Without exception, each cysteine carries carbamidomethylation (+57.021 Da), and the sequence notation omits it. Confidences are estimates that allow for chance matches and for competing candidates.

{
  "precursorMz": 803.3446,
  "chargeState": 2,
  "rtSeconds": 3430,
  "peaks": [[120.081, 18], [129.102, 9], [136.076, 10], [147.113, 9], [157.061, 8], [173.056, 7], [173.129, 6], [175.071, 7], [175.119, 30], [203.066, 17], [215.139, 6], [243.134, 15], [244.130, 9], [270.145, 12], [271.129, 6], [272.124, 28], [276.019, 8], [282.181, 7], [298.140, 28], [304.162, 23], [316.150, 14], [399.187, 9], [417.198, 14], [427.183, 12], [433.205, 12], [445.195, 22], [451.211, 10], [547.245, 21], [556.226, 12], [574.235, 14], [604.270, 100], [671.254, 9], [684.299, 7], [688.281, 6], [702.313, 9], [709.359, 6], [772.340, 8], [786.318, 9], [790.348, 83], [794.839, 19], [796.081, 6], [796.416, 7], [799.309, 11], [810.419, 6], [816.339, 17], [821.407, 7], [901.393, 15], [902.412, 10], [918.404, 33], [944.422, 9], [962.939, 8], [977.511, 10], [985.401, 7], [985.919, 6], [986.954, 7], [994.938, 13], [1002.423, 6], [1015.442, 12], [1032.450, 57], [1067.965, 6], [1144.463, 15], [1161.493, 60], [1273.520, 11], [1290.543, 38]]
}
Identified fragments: 604.270 y5 | 790.348 y6 | 1161.493 y9 | 1032.450 y8 | 1290.543 y10 | 918.404 y7 | 175.119 y1 | 298.140 b3-H2O | 304.162 y2 | 445.195 b4 | 547.245 y4 | 203.066 b2 | 816.339 b7 | 243.134 internal-LE | 1144.463 y9-NH3 | 316.150 b3 | 417.198 a4 | 574.235 b5 | 427.183 b4-H2O | 556.226 b5-H2O | 433.205 y3 | 799.309 b7-NH3 | 1273.520 y10-NH3 | 671.254 b6-NH3 | 702.313 y11++ | 772.340 y6-H2O | 175.071 a2 | 688.281 b6 | 215.139 internal-LE-CO | 1002.423 b8
Call: N(+0.98)SLEENQWGNEER (prob. 99%)
Modifications: deamidation on N1; Formula: C65H96N20O28; Theoretical neutral mass: 1604.6703 Da; Mass error: +2.7 ppm; Matched intensity: 69%; Backbone bonds with an ion: 11 of 12; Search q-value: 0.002

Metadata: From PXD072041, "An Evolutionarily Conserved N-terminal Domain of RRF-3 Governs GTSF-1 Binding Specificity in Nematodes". Species listed for the study: Caenorhabditis briggsae and Pristionchus pacificus. Sample conditions: material: whole animals (gravid adults); genotype: wild type; treatment: IgG control (rabbit IgG); time: adult; extract: immunoprecipitation. enzyme=trypsin. Instrument: Q Exactive Plus; fragmentation: HCD.